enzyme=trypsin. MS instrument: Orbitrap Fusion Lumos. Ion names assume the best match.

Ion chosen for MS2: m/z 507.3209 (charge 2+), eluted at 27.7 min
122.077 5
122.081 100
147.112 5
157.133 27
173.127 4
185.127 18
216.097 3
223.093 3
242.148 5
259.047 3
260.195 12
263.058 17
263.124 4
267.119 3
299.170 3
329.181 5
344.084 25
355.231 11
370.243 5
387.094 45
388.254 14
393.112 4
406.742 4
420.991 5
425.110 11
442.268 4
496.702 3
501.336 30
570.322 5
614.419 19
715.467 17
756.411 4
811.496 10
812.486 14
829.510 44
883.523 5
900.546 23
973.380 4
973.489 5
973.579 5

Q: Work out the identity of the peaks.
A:
| m/z | ion |
|---|---|
| 147.112 | y1 |
| 260.195 | y2 |
| 388.254 | y3 |
| 501.336 | y4 |
| 614.419 | y5 |
| 715.467 | y6 |
| 829.510 | y7 |
| 900.546 | y8 |
| 185.127 | b2 |
| 299.170 | b3 |
| 370.243 | y3-H2O |
| 811.496 | y7-H2O |
| 812.486 | y7-NH3 |
| 406.742 | y7-NH3(2+) |
| 883.523 | y8-NH3 |
| 442.268 | y8-NH3(2+) |
| 157.133 | a2 |
| 216.097 | internal NT |
| 242.148 | internal LQ |
| 329.181 | internal NTL |
| 355.231 | internal LLQ |

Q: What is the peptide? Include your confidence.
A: LANTLLQLK
Reliability: 0.99

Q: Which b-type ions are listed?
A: b2 and b3.

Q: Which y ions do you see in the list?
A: y1, y2, y3, y4, y5, y6, y7 and y8.

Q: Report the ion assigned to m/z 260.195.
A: Ion y2 is the peak at m/z 260.195: the last 2 residues (LK), charge 1+.